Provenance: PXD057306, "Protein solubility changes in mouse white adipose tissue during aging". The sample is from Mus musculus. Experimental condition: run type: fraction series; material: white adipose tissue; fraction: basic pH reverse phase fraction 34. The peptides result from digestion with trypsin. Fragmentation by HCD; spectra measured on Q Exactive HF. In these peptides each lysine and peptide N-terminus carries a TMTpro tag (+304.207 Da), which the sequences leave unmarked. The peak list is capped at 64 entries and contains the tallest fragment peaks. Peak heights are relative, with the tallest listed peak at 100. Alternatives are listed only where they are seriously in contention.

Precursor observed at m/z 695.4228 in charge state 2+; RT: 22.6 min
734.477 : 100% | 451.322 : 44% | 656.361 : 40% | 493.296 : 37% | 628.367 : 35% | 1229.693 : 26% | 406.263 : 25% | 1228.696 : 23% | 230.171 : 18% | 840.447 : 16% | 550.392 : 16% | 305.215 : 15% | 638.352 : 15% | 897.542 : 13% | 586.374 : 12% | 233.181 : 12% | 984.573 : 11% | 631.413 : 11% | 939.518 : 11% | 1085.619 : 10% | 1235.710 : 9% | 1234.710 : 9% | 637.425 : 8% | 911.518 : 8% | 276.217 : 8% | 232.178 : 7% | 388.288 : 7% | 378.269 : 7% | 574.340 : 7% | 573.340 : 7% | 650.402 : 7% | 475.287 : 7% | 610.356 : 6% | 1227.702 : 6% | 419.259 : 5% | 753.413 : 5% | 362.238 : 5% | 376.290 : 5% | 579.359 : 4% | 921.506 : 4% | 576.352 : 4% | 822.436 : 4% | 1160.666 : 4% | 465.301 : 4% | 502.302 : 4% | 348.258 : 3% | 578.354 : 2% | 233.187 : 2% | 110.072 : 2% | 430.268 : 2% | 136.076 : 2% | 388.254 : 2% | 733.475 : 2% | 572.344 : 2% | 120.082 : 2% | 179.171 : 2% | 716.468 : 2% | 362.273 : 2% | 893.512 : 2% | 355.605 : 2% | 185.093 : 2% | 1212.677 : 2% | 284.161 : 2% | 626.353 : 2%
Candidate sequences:
  TSYPSVK 0.99
Elemental formula: C51[13C]14H106N10[15N]4O18
Calculated monoisotopic mass: 1388.8161 Da
Intensity explained: 64%
Cleavages seen: 6 of 6
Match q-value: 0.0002
Precursor neutral mass: 1388.831 Da
Order taken from the database: none
Annotation:
ion	m/z
Y immonium	136.076
int(PS)	185.093
int(PSV)	284.161
whole tag	305.215
a1	378.269
b1	406.263
y1	451.322
a2	465.301
b2-H2O	475.287
b2	493.296
y2	550.392
a3	628.367
y3	637.425
b3-H2O	638.352
b3	656.361
y4-H2O	716.468
y4	734.477
b4	753.413
b5-H2O	822.436
b5	840.447
y5	897.542
a6	911.518
b6-H2O	921.506
b6	939.518
y6	984.573